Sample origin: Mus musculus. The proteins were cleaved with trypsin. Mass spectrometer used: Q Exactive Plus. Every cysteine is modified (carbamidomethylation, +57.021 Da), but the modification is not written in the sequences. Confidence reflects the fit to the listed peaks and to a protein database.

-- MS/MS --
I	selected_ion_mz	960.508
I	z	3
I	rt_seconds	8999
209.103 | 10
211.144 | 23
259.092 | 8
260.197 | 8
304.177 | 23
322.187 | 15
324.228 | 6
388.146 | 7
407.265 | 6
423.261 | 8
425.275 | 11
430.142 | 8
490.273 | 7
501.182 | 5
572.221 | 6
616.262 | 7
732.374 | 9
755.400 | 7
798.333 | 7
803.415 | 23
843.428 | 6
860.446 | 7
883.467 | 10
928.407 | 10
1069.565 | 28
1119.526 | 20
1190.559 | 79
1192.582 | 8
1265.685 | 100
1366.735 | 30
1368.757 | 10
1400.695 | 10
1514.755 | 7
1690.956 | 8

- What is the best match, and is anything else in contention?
  HALPAGGGAAGSGDAPLLTPVSVQNFAYLK (confident)

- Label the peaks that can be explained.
  260.197 (y2) | 423.261 (y3) | 755.400 (y6) | 883.467 (y7) | 1069.565 (y9) | 1265.685 (y11) | 1366.735 (y12) | 209.103 (b2) | 322.187 (b3) | 490.273 (b5) | 732.374 (b9) | 803.415 (b10) | 860.446 (b11) | 1119.526 (b14) | 1190.559 (b15) | 1400.695 (b17) | 304.177 (b3-H2O) | 211.144 (internal-LP) | 324.228 (internal-PLL) | 425.275 (internal-PLLT)